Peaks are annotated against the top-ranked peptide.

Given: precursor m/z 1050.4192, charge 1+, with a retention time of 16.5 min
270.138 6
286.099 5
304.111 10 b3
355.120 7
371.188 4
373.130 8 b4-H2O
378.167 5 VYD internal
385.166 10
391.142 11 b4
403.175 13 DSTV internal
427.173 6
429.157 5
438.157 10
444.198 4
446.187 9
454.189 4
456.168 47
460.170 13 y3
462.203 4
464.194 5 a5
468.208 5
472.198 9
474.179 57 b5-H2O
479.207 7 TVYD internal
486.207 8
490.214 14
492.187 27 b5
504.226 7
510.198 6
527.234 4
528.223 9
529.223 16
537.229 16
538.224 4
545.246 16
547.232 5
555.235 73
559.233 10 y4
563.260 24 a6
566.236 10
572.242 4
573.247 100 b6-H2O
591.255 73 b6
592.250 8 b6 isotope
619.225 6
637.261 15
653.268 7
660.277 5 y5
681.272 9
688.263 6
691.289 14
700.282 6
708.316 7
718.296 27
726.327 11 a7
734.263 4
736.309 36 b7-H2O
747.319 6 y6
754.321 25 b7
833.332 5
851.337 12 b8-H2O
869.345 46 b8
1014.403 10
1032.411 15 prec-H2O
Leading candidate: TSDSTVYDY
How sure: 99%
PTMs: none
Chemical formula: C45H63N9O20
Calculated monoisotopic mass: 1049.4189 Da
Precursor mass error: -6.7 ppm
Species: Homo sapiens
Order not shown by the fragments: T1-D3

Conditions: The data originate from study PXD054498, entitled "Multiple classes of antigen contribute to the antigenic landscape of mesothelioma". Derived from Homo sapiens. Sample details: material: pleural effusion cells; clinical group: epithelioid malignant pleural mesothelioma; extract: HLA class I peptides (W6/32 immunoprecipitation). There was no protease digestion in this experiment. Instrument = Bruker Daltonics timsTOF series.